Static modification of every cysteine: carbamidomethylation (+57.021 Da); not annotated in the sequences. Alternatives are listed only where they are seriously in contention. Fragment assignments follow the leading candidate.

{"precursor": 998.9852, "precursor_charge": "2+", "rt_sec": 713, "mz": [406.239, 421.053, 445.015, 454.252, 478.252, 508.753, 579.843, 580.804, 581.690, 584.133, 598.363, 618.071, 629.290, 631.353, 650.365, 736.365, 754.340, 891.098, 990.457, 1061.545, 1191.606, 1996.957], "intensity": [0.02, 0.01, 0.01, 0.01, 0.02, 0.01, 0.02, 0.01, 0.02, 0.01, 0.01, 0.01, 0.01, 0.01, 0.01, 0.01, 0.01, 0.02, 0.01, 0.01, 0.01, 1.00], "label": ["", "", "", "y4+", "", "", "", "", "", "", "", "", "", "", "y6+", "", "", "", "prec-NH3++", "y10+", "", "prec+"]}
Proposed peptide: SQPTHQEQPAENPVHAAR
Probability: 60%
Other contenders: other, 40%

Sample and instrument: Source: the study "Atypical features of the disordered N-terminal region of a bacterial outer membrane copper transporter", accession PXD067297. The sample derives from Caulobacter vibrioides NA1000. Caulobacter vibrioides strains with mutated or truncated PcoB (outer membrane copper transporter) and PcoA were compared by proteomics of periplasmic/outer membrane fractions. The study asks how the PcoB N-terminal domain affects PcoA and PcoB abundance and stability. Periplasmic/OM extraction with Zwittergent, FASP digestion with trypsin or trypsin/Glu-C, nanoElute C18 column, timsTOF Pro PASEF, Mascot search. Sample details: strain: NA1000; medium: PYE. Peptides were produced with trypsin as the protease. Mass spectrometer: timsTOF Pro.